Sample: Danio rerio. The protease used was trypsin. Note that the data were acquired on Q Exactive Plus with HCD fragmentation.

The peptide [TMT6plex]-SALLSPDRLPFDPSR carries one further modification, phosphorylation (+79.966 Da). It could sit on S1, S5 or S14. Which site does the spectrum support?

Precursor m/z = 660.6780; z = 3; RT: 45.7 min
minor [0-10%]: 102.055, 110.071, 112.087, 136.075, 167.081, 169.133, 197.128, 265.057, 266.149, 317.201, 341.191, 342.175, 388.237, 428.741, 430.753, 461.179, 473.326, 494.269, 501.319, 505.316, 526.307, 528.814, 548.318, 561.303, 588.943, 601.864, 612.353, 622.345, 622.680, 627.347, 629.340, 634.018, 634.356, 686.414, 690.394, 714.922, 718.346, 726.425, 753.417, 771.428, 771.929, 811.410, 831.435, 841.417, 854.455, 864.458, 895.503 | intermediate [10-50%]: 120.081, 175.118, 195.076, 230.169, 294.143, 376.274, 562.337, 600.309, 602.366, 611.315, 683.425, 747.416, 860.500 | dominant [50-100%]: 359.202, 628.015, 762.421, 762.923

S5 carries the modification: [TMT6plex]-SALLS[Phospho]PDRLPFDPSR. The fragment evidence, b_1 at 317.201, b_2 at 388.237 and b_3 at 501.319, agrees with S5 but not with S1. Putting the modification on S5 matches y_3 at 359.202, y_10^2 at 600.309 and y_6 at 718.346; putting it on S14 does not.

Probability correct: 99%
Ions assigned:
175.118	y_1
359.202	y_3
718.346	y_6
831.435	y_7
494.269	y_8^2
600.309	y_10^2
317.201	b_1
388.237	b_2
501.319	b_3
811.410	b_12^2
341.191	y_3-H2O
342.175	y_3-NH3
683.425	b_5-H3PO4
895.503	b_7-H3PO4
526.307	b_8-H3PO4^2
762.421	b_12-H3PO4^2
854.455	b_14-H3PO4^2
473.326	a_3
628.015	precursor-H3PO4^3
265.057	int(S[Phospho]P)
112.087	Imm-R-NH3
120.081	Imm-F
230.169	whole tag
762.923	b_12-H3PO4^2 13C